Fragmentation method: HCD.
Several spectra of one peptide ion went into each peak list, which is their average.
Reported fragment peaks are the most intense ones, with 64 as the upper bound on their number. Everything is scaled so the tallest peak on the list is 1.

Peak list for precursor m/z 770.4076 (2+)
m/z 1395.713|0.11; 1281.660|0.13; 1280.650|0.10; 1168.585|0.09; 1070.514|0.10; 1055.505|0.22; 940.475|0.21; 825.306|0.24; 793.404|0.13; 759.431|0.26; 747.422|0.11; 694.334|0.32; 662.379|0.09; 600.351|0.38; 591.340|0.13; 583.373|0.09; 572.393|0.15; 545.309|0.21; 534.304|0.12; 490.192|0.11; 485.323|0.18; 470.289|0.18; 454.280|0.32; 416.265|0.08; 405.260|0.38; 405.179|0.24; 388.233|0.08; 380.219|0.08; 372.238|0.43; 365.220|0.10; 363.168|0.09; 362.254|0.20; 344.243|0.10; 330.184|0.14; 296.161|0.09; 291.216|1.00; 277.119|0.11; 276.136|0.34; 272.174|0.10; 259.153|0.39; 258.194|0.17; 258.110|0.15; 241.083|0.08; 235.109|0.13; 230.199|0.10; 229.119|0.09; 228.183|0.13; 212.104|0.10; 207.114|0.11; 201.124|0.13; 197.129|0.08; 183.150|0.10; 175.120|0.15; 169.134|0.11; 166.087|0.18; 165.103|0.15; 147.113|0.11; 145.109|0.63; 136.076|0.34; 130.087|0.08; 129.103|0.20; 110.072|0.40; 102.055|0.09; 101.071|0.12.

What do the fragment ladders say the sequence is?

The precursor ion (m/z 770.4076, charge 2+) has a neutral mass of 1538.801 Da.

y ladder, read from the C-terminal end, beginning with water plus a proton (19.018):
y1 291.216: +272.198 = K(+144.10)
y2 405.260: +114.044 = N
y3 534.304: +129.044 = E
y(n) 694.334: +160.030 = possibly C + G (order not shown)
y(n) 793.404: +99.070 = V
y(n) 940.475: +147.071 = F
y(n) 1055.505: +115.030 = D
y(n) 1168.585: +113.080 = L/I
y(n) 1281.660: +113.075 = L/I
From the final y ion to the whole peptide (MH+): 258.15 = N with the terminal +144.10

b series | from N-terminus | start H+ (1.007):
b1 259.153: +258.146 = N with the terminal +144.10
b2 372.238: +113.085 = L/I
b3 485.323: +113.085 = L/I
b4 600.351: +115.028 = D
b5 747.422: +147.071 = F

Together the steps give [iTRAQ4plex]-NLLDFV[160.030 Da]ENK[iTRAQ4plex], with each open stretch written as its mass. Each L may be isoleucine.

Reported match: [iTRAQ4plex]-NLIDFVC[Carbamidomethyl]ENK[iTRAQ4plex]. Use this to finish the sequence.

160.030 = C[Carbamidomethyl] (calculated 160.031)
The whole peptide comes to 1538.801 Da, against 1538.801 measured.

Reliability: very high
Explained peaks:
mz,ion
102.06,E immonium
145.11,whole tag
259.15,b1
291.22,y1
344.24,a2
372.24,b2
388.23,y2-NH3
405.26,y2
485.32,b3
534.30,y3
600.35,b4
694.33,y4
747.42,b5
793.40,y5
940.48,y6
1055.51,y7
1168.59,y8
1281.66,y9